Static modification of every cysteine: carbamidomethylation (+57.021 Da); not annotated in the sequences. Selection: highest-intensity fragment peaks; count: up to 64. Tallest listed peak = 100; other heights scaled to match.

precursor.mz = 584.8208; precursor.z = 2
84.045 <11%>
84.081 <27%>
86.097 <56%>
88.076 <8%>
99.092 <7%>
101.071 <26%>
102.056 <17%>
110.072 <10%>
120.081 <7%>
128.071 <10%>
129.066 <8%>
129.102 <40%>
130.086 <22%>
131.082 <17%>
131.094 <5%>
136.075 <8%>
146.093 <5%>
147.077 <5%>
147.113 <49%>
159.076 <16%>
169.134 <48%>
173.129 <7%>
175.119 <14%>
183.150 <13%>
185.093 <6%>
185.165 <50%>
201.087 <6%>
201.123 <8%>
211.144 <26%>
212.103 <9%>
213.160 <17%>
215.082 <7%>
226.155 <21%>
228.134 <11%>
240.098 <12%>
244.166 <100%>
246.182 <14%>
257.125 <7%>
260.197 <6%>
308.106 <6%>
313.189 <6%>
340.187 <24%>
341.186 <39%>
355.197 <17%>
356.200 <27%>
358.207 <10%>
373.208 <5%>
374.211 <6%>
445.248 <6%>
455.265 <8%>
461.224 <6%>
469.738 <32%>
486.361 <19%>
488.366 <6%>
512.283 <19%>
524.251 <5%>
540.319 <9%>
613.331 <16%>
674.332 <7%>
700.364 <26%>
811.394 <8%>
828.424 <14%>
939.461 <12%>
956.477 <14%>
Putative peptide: IVQQSTGPNPK (confidence 99%)
Elemental formula: C50H85N15O17
Theoretical neutral mass: 1167.6248 Da
Precursor mass error: +1.9 ppm
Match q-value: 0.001
From protein: Host cell factor homolog hcf-1 (hcf-1, G5EC23)
Protein positions: 32-42
Order not fixed by the main ion series: I1-V2
Fragment annotation:
84.045 <11%> = imm Q-NH3
84.081 <27%> = imm K-NH3
86.097 <56%> = imm L/I
88.076 <8%> = none
99.092 <7%> = none
101.071 <26%> = imm Q
102.056 <17%> = none
110.072 <10%> = none
120.081 <7%> = none
128.071 <10%> = none
129.066 <8%> = none
129.102 <40%> = y1-H2O
130.086 <22%> = y1-NH3
131.082 <17%> = int TG-CO
131.094 <5%> = none
136.075 <8%> = none
146.093 <5%> = none
147.077 <5%> = none
147.113 <49%> = y1
159.076 <16%> = int TG
169.134 <48%> = none
173.129 <7%> = none
175.119 <14%> = none
183.150 <13%> = none
185.093 <6%> = none
185.165 <50%> = a2
201.087 <6%> = none
201.123 <8%> = none
211.144 <26%> = none
212.103 <9%> = int PN
213.160 <17%> = b2
215.082 <7%> = none
226.155 <21%> = y2-H2O
228.134 <11%> = int VQ
240.098 <12%> = none
244.166 <100%> = y2
246.182 <14%> = none
257.125 <7%> = int QQ
260.197 <6%> = none
308.106 <6%> = none
313.189 <6%> = none
340.187 <24%> = none
341.186 <39%> = y3-NH3
355.197 <17%> = none
356.200 <27%> = none
358.207 <10%> = y3
373.208 <5%> = none
374.211 <6%> = none
445.248 <6%> = none
455.265 <8%> = y4
461.224 <6%> = none
469.738 <32%> = y9-H2O²⁺
486.361 <19%> = none
488.366 <6%> = none
512.283 <19%> = y5
524.251 <5%> = none
540.319 <9%> = none
613.331 <16%> = y6
674.332 <7%> = none
700.364 <26%> = y7
811.394 <8%> = y8-NH3
828.424 <14%> = y8
939.461 <12%> = y9-NH3
956.477 <14%> = y9

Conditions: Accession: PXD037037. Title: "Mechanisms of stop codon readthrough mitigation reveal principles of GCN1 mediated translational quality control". The study's record names Caenorhabditis elegans and Homo sapiens. Proteolytic enzyme: trypsin. Fragmentation was carried out by HCD, with Q Exactive HF as the instrument.